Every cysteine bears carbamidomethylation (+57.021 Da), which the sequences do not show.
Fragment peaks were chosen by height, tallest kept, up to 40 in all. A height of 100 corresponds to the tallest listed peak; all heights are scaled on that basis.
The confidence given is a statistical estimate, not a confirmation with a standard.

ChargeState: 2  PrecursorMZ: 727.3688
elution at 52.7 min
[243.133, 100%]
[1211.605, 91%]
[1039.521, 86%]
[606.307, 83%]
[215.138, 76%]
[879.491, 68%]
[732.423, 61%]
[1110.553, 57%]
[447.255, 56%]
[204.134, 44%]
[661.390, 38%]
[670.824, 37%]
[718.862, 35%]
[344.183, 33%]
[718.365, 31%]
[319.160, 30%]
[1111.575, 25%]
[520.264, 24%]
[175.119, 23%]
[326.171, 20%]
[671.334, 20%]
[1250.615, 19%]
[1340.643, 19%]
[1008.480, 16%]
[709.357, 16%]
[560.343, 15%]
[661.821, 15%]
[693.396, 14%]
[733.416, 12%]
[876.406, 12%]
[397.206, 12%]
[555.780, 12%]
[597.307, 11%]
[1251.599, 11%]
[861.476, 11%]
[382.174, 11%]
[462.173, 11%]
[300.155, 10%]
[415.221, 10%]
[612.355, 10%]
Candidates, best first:
#1 IETACFATIKDGK, confident, 99%
Chemical formula: C63H104N16O21S | Theoretical neutral mass: 1452.7283 Da | Bonds covered: 11 of 12
Annotation:
204.134 → y2
215.138 → a2
243.133 → b2
319.160 → y3
326.171 → b3-H2O
344.183 → b3
397.206 → b4-H2O
415.221 → b4
447.255 → y4
520.264 → y9++
555.780 → y10++
560.343 → y5
597.307 → y11-H2O++
606.307 → y11++
661.390 → y6
661.821 → y12-H2O++
670.824 → y12++
718.365 → prec-H2O++
718.862 → prec-NH3++
732.423 → y7
861.476 → y8-H2O
879.491 → y8
1039.521 → y9
1110.553 → y10
1211.605 → y11
1250.615 → b11
1340.643 → y12

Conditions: Sample species: Cricetulus griseus. Sample conditions: strain: CHO-K1 (monoclonal antibody producing); material: cells; medium: SFM-II; treatment: temperature shift to 31 °C. Digestion of the proteins employed trypsin. Instrument: Orbitrap Eclipse, HCD.